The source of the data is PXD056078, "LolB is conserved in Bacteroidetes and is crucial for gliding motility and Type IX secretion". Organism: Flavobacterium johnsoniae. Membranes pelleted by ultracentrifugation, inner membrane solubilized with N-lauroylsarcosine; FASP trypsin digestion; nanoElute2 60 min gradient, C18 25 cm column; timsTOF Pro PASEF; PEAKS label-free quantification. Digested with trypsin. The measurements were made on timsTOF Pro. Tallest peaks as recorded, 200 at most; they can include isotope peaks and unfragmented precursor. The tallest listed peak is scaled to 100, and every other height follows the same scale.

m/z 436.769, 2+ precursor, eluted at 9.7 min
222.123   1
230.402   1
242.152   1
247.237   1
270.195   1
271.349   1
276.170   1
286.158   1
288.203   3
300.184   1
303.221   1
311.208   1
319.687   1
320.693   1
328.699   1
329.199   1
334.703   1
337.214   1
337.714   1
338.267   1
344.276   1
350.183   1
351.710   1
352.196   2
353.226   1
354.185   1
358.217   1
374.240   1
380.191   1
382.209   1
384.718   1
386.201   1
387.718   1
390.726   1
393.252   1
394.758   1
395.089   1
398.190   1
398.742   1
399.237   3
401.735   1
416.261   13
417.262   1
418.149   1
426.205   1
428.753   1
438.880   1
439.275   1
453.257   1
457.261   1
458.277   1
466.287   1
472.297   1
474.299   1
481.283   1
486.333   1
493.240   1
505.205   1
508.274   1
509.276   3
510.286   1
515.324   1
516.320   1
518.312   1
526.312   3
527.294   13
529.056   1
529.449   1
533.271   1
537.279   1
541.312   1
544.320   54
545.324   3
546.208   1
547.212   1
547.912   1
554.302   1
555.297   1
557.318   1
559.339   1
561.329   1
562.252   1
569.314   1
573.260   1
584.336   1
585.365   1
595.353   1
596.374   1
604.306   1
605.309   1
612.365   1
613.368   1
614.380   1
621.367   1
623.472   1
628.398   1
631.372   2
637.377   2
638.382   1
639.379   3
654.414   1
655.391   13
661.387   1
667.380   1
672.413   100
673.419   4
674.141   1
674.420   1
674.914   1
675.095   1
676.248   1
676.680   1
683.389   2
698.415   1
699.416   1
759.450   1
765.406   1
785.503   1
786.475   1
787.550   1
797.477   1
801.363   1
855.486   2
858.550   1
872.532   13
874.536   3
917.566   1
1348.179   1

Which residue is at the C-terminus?
That is arginine (R).

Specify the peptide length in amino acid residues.
Residue count: 7.

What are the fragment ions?
* 288.20 = y2
* 416.26 = y3
* 544.32 = y4
* 672.41 = y5
* 785.50 = y6
* 393.25 = y6++
* 698.42 = b6
* 399.24 = y3-NH3
* 526.31 = y4-H2O
* 527.29 = y4-NH3
* 655.39 = y5-NH3
* 311.21 = b3-H2O
* 872.53 = precursor
* 242.15 = QL internal
* 417.26 = y3 M+1
* 545.32 = y4 M+1
* 673.42 = y5 M+1
* 674.42 = y5 M+2

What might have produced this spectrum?
SIKQQLR
Certainty: almost certain, 99%

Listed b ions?
b6.

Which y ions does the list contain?
y2, y3, y4, y5 and y6.